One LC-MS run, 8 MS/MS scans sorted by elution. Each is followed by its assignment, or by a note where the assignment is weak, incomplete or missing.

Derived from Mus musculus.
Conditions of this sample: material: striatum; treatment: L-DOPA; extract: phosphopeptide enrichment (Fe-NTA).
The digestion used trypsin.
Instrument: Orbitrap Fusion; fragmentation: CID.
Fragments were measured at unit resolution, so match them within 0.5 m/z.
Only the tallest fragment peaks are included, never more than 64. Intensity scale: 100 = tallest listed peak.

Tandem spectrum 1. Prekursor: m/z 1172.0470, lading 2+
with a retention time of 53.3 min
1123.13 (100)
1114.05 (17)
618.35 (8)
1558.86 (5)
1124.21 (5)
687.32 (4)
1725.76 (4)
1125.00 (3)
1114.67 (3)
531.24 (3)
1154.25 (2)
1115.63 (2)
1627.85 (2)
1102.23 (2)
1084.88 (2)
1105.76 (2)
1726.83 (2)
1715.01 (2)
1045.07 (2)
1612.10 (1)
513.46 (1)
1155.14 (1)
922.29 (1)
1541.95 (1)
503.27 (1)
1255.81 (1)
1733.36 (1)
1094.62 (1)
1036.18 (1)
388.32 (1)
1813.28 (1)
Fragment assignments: 388.32 b2, 503.27 b3, 531.24 y4, 618.35 b4, 687.32 b5-H3PO4, 1084.88 b15^2, 1123.13 precursor-H3PO4^2, 1255.81 b8-H3PO4, 1558.86 y11, 1627.85 y12-H3PO4, 1725.76 y12, 1726.83 y12+i
Matches: {"[TMT6plex]-GTDDS[Phospho]PK[TMT6plex]NSQEDLQDR": "good"}
Monoisotopic mass: 2342.0793 Da
Cleavages seen: 6 of 15
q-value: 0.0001

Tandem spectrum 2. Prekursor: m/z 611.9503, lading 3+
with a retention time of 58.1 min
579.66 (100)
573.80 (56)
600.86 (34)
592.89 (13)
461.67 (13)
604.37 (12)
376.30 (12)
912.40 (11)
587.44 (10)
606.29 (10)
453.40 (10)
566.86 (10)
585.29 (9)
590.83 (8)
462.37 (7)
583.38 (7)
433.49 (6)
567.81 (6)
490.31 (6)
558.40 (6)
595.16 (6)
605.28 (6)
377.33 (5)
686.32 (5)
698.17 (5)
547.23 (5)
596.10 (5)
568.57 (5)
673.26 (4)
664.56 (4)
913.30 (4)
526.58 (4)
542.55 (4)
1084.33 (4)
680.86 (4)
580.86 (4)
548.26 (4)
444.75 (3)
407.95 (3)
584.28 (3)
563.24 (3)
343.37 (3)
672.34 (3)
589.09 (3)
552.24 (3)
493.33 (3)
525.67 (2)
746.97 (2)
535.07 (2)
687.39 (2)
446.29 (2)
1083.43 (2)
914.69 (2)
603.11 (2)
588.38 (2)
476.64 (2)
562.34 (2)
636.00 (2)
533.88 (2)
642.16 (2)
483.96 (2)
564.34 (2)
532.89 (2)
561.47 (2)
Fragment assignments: 376.30 y1, 453.40 y7-NH3^2, 461.67 y7^2, 490.31 y2, 547.23 y3, 566.86 b8-H3PO4^2, 579.66 precursor-H3PO4^3, 587.44 y4-NH3, 588.38 y4-NH3+i, 604.37 y4, 605.28 y4+i, 606.29 precursor-H2O^3, 686.32 b4-H3PO4, 687.39 b4-H3PO4+i, 912.40 b5, 913.30 b5+i, 1083.43 b7
Matches: {"[TMT6plex]-SNS[Phospho]WQGNM[Oxidation]GGNK[TMT6plex]": "fair", "[TMT6plex]-S[Phospho]NSWQGNM[Oxidation]GGNK[TMT6plex]": "speculative"}
Too few site-determining ions to place the modification firmly.

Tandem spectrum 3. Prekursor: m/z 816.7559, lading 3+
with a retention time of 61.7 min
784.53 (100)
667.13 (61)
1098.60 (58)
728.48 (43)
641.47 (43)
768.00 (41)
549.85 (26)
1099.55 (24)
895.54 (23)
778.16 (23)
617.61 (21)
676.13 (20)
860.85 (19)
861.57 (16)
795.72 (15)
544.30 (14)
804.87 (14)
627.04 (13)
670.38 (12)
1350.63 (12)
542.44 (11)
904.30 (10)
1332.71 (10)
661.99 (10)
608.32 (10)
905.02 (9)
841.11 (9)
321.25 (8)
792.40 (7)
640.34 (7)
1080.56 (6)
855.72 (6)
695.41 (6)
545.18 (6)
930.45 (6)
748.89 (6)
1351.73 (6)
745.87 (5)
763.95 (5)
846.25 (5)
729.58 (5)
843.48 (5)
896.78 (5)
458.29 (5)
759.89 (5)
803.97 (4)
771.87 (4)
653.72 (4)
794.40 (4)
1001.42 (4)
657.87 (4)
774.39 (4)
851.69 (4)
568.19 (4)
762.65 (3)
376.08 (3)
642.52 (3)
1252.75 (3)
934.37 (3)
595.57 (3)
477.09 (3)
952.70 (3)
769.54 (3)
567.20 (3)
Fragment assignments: 542.44 b3-H3PO4, 544.30 y3, 545.18 y3+i, 549.85 y9^2, 627.04 b10-H3PO4^2, 640.34 b3, 641.47 y4, 642.52 y4+i, 670.38 b4-H3PO4, 676.13 b10^2, 728.48 y5, 729.58 y5+i, 748.89 y13^2, 759.89 b12^2, 784.53 precursor-H3PO4^3, 792.40 y14^2, 794.40 b13-H2O^2, 841.11 y15^2, 843.48 y6, 855.72 b15-H3PO4^2, 860.85 b14^2, 895.54 b15-H2O^2, 904.30 b15^2 or b16-H3PO4^2, 905.02 y16^2, 930.45 y7, 934.37 b6-H2O, 952.70 b17-H3PO4^2, 1080.56 y9-H2O, 1098.60 y9, 1099.55 y9+i, 1252.75 b10-H3PO4, 1332.71 b10-H2O, 1350.63 b10, 1351.73 b10+i
Matches: {"[TMT6plex]-RS[Phospho]SQPSPTTVPASDSPPAK[TMT6plex]": "tentative", "[TMT6plex]-RSS[Phospho]QPSPTTVPASDSPPAK[TMT6plex]": "tentative", "[TMT6plex]-RSSQPS[Phospho]PTTVPASDSPPAK[TMT6plex]": "speculative"}
Too few site-determining ions to place the modification firmly.

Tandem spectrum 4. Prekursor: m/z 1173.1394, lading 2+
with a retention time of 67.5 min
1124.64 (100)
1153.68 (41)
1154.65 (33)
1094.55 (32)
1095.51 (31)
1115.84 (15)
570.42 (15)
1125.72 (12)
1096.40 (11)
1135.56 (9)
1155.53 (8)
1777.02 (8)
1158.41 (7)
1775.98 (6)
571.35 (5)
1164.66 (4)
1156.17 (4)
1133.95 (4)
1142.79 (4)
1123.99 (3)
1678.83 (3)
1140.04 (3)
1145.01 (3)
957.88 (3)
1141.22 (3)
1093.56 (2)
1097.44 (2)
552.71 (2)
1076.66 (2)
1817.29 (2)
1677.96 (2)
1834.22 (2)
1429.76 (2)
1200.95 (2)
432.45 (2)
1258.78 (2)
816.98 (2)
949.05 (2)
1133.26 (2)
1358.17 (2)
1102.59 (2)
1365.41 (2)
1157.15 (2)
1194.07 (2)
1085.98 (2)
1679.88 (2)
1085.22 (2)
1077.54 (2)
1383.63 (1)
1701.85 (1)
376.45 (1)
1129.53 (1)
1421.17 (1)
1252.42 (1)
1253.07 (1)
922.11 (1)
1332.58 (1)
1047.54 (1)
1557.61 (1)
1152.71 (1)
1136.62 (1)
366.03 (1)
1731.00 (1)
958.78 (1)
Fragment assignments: 570.42 y3, 571.35 y3+i, 957.88 y14^2, 1076.66 y9-H2O, 1094.55 y9, 1124.64 precursor-H3PO4^2, 1153.68 b7-H3PO4, 1154.65 b7-H3PO4+i, 1677.96 b13-H3PO4, 1775.98 b13, 1777.02 b13+i
Matches: {"[TMT6plex]-TTPSPK[TMT6plex]T[Phospho]PPGSGEPPK[TMT6plex]": "tentative", "[TMT6plex]-TTPSPK[TMT6plex]TPPGS[Phospho]GEPPK[TMT6plex]": "speculative", "[TMT6plex]-TTPS[Phospho]PK[TMT6plex]TPPGSGEPPK[TMT6plex]": "speculative"}
Too few site-determining ions to place the modification firmly.

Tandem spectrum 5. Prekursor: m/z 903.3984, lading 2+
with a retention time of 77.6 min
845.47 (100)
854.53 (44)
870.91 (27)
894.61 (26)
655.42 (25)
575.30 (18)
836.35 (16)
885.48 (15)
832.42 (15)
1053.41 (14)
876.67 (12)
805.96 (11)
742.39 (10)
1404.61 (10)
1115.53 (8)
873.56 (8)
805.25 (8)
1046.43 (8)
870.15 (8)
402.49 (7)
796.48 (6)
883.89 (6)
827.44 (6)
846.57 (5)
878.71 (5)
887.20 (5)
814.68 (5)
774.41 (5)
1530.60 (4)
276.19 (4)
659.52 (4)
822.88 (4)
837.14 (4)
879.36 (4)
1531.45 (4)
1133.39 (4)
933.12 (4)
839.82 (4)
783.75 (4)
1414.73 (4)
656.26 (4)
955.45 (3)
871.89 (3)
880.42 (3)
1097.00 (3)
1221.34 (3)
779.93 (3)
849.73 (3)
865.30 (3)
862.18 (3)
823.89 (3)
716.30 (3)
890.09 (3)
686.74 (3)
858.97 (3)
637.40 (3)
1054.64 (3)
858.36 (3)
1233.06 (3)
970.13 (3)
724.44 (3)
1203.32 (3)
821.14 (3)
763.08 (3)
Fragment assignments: 276.19 y2, 402.49 b2, 575.30 y5, 655.42 b5-H3PO4, 656.26 b5-H3PO4+i, 724.44 y6-H2O, 742.39 y6, 832.42 b6-H2O, 854.53 precursor-H3PO4^2, 858.36 y8-H3PO4, 894.61 precursor-H2O^2, 955.45 y9-H3PO4, 1046.43 b8-H2O, 1053.41 y9, 1404.61 y12, 1530.60 b12, 1531.45 b12+i
Matches: {"[TMT6plex]-TAPSS[Phospho]PLTS[Phospho]PSDTR": "good", "[TMT6plex]-TAPS[Phospho]SPLTS[Phospho]PSDTR": "speculative"}
Too few site-determining ions to place the modification firmly.
Monoisotopic mass: 1804.7848 Da
Cleavages seen: 5 of 13

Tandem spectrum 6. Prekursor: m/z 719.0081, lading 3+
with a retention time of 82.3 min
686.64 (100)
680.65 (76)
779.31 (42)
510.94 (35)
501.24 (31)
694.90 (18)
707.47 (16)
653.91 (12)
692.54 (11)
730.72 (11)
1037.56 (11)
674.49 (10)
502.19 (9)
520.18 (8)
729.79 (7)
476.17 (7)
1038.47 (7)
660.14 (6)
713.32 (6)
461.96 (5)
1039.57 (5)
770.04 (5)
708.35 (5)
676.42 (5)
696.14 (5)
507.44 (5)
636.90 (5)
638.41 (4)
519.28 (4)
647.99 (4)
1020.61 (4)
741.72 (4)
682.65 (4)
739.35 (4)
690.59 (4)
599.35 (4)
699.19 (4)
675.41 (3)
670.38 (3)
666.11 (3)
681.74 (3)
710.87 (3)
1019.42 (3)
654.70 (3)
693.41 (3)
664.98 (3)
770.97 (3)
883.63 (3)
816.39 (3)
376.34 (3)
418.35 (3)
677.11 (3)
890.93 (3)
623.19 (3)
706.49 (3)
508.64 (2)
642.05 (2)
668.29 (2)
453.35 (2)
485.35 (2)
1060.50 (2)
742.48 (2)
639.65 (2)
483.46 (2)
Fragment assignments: 376.34 y1, 418.35 b2, 501.24 b3-H3PO4, 502.19 b3-H3PO4+i, 507.44 y2, 510.94 b7-H3PO4^2, 638.41 y3, 680.65 y10^2, 686.64 precursor-H3PO4^3, 730.72 y11^2, 739.35 y4, 779.31 y12^2, 1037.56 y8, 1038.47 y8+i
Matches: {"[TMT6plex]-TST[Phospho]PVRS[Phospho]PGGSTMMK[TMT6plex]": "fair", "[TMT6plex]-TS[Phospho]TPVRS[Phospho]PGGSTMMK[TMT6plex]": "speculative", "[TMT6plex]-T[Phospho]STPVRS[Phospho]PGGSTMMK[TMT6plex]": "speculative"}
Too few site-determining ions to place the modification firmly.

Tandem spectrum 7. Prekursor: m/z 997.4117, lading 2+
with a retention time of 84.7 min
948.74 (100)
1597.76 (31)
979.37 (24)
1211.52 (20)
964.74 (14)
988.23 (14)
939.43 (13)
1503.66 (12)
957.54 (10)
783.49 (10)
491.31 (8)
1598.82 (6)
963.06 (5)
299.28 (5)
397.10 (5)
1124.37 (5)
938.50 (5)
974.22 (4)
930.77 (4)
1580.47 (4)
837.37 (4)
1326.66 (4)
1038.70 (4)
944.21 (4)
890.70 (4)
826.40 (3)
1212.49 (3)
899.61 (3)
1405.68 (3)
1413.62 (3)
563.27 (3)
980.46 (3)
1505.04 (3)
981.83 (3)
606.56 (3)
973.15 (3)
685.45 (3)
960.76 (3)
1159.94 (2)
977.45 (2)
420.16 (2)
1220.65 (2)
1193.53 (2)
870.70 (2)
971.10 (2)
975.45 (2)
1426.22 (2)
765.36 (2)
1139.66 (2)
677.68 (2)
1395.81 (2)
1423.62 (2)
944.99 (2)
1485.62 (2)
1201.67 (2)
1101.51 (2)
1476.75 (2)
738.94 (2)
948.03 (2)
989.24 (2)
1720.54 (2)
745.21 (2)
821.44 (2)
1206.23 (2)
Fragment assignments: 397.10 b1, 420.16 y4, 491.31 y5, 563.27 b3-H2O, 685.45 b5-H3PO4, 765.36 b5-H2O, 783.49 b5, 837.37 y8, 938.50 y9, 948.74 precursor-H3PO4^2, 988.23 precursor-H2O^2, 1124.37 y10, 1139.66 b8-H2O, 1193.53 y11-H2O, 1211.52 y11, 1212.49 y11+i, 1326.66 y12, 1405.68 b11-H3PO4, 1413.62 y13, 1476.75 b12-H3PO4, 1485.62 b11-H2O, 1503.66 b11, 1597.76 y15, 1598.82 y15+i
Matches: {"[TMT6plex]-S[Phospho]PSSDSWTC[Carbamidomethyl]ADASTGR": "firm"}
Monoisotopic mass: 1992.8087 Da
Cleavages seen: 9 of 15

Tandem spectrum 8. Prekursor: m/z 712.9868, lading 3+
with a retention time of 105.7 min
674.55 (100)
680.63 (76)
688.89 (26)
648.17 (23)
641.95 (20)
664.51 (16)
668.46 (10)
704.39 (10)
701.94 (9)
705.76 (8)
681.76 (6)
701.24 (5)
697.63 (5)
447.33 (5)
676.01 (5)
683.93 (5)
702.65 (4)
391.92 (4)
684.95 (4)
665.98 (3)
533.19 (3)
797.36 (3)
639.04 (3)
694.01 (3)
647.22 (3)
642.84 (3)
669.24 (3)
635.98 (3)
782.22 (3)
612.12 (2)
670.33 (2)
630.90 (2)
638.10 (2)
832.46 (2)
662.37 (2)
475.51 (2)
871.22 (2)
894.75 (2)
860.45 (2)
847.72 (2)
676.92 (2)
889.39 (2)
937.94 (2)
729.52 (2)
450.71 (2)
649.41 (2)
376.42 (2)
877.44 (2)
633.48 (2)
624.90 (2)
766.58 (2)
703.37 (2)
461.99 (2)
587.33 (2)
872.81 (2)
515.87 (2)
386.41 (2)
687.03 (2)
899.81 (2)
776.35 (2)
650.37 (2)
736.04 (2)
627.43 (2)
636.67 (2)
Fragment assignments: 447.33 y2, 630.90 y9^2, 668.46 y4-NH3, 674.55 y10^2, 680.63 precursor-H3PO4^3
Matches: {"[TMT6plex]-FYYSSGS[Phospho]SS[Phospho]PTHAK[TMT6plex]": "tentative", "[TMT6plex]-FYYSSGSS[Phospho]S[Phospho]PTHAK[TMT6plex]": "speculative", "[TMT6plex]-FYYSSGS[Phospho]S[Phospho]SPTHAK[TMT6plex]": "speculative"}
Too few site-determining ions to place the modification firmly.